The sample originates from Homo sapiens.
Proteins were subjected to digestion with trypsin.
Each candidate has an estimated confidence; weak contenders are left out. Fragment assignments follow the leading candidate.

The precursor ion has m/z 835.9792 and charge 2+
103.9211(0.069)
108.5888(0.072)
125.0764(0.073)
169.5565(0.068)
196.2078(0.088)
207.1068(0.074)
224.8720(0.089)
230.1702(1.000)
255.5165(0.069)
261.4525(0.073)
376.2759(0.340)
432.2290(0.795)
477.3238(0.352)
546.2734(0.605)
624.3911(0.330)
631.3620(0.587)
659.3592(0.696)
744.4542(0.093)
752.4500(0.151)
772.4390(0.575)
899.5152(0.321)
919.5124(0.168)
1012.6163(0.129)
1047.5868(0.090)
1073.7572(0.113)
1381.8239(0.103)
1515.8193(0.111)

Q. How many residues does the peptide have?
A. Number of residues: 10.

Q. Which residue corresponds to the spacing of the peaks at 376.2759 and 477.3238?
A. A gap of 101.0479 fits threonine (T), residue mass 101.0477.

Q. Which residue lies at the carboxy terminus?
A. Lysine, written K.

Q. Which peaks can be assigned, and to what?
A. 376.2759 y1, 477.3238 y2, 624.3911 y3, 752.4500 y4, 899.5152 y5, 1012.6163 y6, 432.2290 b2, 546.2734 b3, 659.3592 b4, 772.4390 b5, 919.5124 b6, 631.3620 a4, 230.1702 cleaved tag

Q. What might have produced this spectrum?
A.
1. [TMT6plex]-SDNIIFQFTK[TMT6plex]	very high, 99%

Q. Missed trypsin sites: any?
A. None present.

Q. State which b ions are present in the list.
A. b2, b3, b4, b5 and b6.